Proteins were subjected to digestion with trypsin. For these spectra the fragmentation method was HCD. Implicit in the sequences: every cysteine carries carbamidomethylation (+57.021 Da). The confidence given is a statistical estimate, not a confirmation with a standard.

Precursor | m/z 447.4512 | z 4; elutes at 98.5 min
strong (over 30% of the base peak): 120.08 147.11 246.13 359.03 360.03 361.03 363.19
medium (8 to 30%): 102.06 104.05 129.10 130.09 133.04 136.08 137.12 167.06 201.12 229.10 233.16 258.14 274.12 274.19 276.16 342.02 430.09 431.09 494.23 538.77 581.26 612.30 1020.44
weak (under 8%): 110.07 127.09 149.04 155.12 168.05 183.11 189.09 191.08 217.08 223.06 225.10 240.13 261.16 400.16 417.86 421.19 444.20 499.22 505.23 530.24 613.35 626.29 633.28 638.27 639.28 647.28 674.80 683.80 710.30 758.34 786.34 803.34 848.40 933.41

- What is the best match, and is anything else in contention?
  1. CLFN[+0.9840]HKFEESMSEK (confidence 99%)

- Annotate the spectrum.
  147.11: y1; 276.16: y2; 363.19: y3; 494.23: y4; 581.26: y5; 710.30: y6; 626.29: y10^2; 417.86: y10^3; 683.80: y11^2; 505.23: y12^3; 274.12: b2; 421.19: b3; 647.28: b10^2; 129.10: y1-18; 130.09: y1-17; 258.14: y2-18; 674.80: y11-18^2; 530.24: b8-18^2; 638.27: b10-18^2; 133.04: a1; 246.13: a2; 189.09: ES-28 internal; 217.08: ES internal; 233.16: LF-28 internal; 261.16: LF internal; 102.06: immonium E; 104.05: immonium M; 110.07: immonium H; 120.08: immonium F

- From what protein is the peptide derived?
  Golgi apparatus protein 1 (GLG1, Q92896), residues 337 to 350.

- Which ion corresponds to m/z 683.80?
  m/z 683.80 is y11^2: the last 11 residues (NHKFEESMSEK), charge 2+.

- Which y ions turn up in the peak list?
  y1, y2, y3, y4, y5, y6, y10, y11 and y12.

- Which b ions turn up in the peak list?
  b2, b3 and b10.